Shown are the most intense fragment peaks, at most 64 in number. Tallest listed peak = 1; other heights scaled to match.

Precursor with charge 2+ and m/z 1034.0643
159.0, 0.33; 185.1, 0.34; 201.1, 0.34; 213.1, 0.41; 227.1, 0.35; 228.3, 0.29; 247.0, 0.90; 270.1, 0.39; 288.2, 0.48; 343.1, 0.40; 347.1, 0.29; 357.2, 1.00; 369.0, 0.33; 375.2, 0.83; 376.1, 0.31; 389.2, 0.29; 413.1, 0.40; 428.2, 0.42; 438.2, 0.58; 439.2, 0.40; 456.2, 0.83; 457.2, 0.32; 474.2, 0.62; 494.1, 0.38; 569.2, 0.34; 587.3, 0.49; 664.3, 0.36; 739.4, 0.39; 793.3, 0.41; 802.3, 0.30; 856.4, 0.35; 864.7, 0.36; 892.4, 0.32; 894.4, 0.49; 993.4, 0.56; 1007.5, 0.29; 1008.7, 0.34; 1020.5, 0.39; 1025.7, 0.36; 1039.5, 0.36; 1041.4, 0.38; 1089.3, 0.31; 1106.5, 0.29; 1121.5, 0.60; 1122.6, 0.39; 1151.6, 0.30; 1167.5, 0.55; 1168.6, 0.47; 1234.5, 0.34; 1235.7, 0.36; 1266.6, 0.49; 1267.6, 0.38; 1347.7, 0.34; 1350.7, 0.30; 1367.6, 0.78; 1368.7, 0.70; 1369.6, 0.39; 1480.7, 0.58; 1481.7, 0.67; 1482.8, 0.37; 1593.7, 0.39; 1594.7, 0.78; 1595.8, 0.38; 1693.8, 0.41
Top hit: SSISVILTVEAVEHQVKPM
Match probability: 99%
Theoretical neutral mass: 2066.1082 Da
Share of listed intensity explained: 42%
Bonds covered: 7 of 18
Source protein: Titin (TTN, Q8WZ42)
Location: 1539-1557
Identified fragments: 247.0: y2; 739.4: y6; 1167.5: y10; 1266.6: y11; 1367.6: y12; 1480.7: y13; 288.2: b3; 587.3: b6; 1350.7: y12-NH3; 270.1: b3-H2O; 569.2: b6-H2O; 347.1: a4; 357.2: b4-H2O or y3-H2O; 375.2: y3 or b4; 456.2: b5-H2O or y4-H2O; 474.2: y4 or b5; 1593.7: y14 or b15; 1168.6: y10 13C; 1267.6: y11 13C; 1368.7: y12 13C; 1481.7: y13 13C

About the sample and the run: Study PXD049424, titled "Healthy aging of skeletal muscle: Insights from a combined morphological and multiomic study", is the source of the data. In terms of species, the sample is from Homo sapiens. Experimental condition: material: skeletal muscle biopsy; clinical group: healthy (no neuromuscular disorder); extract: whole tissue protein lysate, tryptic digest. Enzymatic digestion was performed using trypsin. Acquired on Orbitrap Fusion Lumos with HCD. Expect fragment mass errors of up to 0.5 m/z.